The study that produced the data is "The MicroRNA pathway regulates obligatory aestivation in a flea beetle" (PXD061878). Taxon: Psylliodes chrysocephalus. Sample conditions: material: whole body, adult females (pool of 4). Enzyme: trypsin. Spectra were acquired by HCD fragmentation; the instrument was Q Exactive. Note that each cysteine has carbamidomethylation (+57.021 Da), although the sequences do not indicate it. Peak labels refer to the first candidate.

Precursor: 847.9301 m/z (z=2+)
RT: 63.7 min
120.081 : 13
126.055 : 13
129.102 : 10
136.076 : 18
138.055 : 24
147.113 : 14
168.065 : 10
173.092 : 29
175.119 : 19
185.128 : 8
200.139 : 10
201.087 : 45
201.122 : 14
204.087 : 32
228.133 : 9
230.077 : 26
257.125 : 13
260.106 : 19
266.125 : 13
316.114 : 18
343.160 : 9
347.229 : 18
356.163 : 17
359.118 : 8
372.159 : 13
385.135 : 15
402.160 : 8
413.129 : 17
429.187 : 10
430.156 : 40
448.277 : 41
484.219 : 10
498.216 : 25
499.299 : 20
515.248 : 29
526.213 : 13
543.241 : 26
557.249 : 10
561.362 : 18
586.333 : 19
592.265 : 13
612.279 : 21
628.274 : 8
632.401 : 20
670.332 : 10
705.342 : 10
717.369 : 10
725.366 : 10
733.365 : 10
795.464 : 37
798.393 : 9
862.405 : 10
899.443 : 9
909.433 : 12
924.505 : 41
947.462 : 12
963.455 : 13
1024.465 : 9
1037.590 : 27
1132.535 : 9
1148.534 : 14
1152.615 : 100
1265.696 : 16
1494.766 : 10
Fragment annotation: 147.113 [y_1] | 347.229 [y_3] | 448.277 [y_4] | 561.362 [y_5] | 632.401 [y_6] | 795.464 [y_7] | 924.505 [y_8] | 1037.590 [y_9] | 1152.615 [y_10] | 1265.696 [y_11] | 1494.766 [y_13] | 201.087 [b_2] | 316.114 [b_3] | 430.156 [b_4] | 543.241 [b_5] | 129.102 [y_1-H2O] | 413.129 [b_4-NH3] | 526.213 [b_5-NH3] | 173.092 [a_2] | 402.160 [a_4] | 515.248 [a_5] | 185.128 [internal-AI] | 200.139 [internal-NI-CO] | 201.122 [internal-SI] | 228.133 [internal-NI] | 230.077 [internal-DN] | 343.160 [internal-DNI] | 359.118 [internal-EDN] | 136.076 [immonium Y]
Best hit: AEDNIDLEYAITSIK (firm, 99%)
Mods: none
Theoretical neutral mass: 1693.8410 Da
Share of listed intensity explained: 59%
Bonds covered: 12 of 14
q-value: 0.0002
Source protein: Isopropylmalate dehydrogenase-like domain-containing protein (PSYICH_LOCUS4458, A0A9P0CR28)
Position in protein: 91-105
Organism: Psylliodes chrysocephalus